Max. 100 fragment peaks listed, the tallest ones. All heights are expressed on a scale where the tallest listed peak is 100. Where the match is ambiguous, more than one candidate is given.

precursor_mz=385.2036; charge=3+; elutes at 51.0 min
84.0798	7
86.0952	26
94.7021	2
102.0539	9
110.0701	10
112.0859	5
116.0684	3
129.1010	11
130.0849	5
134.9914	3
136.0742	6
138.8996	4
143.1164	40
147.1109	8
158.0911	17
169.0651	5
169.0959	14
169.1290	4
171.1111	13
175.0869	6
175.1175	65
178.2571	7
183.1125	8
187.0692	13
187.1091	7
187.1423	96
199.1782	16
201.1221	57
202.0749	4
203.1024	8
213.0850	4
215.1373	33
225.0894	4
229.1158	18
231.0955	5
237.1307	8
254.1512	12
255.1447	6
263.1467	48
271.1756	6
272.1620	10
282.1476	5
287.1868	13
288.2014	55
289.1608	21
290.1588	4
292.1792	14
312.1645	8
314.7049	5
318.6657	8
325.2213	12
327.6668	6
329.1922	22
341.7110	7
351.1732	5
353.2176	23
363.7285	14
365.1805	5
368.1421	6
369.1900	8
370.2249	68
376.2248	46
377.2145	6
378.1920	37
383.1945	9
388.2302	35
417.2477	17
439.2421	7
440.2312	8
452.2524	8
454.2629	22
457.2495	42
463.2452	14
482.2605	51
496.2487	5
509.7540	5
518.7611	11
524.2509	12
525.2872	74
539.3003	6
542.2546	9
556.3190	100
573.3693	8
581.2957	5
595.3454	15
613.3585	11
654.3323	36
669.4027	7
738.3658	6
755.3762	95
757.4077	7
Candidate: VEGITEHVNR
P(correct): 99%
Other possibilities: -
Modified residues: none; Calculated mass: 1152.5887 Da; Neutral mass: 1152.589 Da; Residues whose order the peaks leave open: V1-E2
Marked peaks: 86.0952: immonium L/I; 102.0539: immonium E; 110.0701: immonium H; 112.0859: immonium R-NH3; 158.0911: y1-NH3; 175.1175: y1; 201.1221: a2; 229.1158: b2; 254.1512: internal-GIT-H2O; 263.1467: y4^2; 272.1620: internal-GIT; 289.1608: y2; 290.1588: y7^3; 318.6657: y5-H2O^2; 327.6668: y5^2; 351.1732: internal-HVN; 369.1900: y6-H2O^2; 378.1920: y6^2; 388.2302: y3; 463.2452: y8^2; 482.2605: b5-H2O; 518.7611: y9-H2O^2; 525.2872: y4; 654.3323: y5; 755.3762: y6

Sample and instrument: Experimental condition: organism: Saccharomyces cerevisiae. Digested with trypsin. How were the ions fragmented? By HCD.